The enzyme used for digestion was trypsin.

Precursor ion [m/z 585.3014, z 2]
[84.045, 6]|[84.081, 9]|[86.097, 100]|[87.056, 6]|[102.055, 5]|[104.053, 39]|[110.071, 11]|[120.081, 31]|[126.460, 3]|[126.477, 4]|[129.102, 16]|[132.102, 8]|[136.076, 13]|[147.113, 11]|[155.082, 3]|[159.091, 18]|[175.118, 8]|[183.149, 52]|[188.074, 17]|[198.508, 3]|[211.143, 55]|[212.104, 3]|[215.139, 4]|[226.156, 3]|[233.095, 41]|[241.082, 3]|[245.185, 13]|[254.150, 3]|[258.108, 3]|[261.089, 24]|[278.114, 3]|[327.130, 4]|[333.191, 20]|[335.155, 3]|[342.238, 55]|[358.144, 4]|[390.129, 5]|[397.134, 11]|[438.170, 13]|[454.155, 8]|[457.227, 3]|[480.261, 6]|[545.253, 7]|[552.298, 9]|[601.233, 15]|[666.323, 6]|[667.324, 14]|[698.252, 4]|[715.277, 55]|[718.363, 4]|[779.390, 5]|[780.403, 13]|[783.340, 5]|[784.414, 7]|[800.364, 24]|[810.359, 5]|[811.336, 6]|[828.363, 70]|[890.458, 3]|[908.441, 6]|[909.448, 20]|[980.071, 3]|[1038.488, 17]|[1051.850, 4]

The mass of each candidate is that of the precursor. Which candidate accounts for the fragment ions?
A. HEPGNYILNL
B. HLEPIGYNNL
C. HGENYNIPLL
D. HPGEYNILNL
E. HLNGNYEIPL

Answer: C

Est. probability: 99%
Annotated peaks: 86.097: immonium L/I; 828.363: b7; 715.277: b6; 211.143: int IP; 342.238: y3; 183.149: int IP-CO; 800.364: a7; 1038.488: b9; 601.233: b5; 438.170: b4; 245.185: y2; 136.076: immonium Y; 110.071: immonium H; 132.102: y1; 87.056: immonium N; 84.045: immonium E-H2O; 811.336: b7-NH3; 102.055: immonium E; 810.359: b7-H2O; 358.144: b6²⁺; 698.252: b6-NH3; 278.114: int NY